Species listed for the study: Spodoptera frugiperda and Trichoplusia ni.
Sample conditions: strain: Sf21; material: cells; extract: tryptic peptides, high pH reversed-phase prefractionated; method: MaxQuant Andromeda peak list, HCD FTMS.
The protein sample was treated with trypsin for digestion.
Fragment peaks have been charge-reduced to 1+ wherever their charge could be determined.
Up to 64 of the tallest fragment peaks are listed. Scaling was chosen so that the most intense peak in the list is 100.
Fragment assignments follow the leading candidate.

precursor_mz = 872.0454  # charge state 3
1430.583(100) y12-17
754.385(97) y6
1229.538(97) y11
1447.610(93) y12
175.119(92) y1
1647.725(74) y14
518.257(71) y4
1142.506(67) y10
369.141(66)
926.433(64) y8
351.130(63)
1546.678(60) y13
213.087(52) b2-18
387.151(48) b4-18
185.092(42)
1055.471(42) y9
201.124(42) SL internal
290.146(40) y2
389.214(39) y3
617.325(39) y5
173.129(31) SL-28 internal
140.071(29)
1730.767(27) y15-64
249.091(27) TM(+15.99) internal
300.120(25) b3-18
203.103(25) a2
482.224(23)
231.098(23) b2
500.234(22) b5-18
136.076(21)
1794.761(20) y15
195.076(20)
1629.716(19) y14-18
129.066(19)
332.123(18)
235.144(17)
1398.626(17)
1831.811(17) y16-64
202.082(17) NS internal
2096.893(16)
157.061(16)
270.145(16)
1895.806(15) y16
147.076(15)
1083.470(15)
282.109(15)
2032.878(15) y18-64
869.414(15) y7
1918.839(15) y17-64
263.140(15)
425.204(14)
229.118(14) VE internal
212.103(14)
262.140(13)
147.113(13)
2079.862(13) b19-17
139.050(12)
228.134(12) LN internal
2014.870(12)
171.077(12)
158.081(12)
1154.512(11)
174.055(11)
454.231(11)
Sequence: ETSSLNSTM(+15.99)TVW(+31.99)SSEGDHVEVDR
Assignment confidence: probable
PTMs: oxidation on M9 and dioxidation on W12
Error: +0.3 ppm
Bond coverage: 17 of 22
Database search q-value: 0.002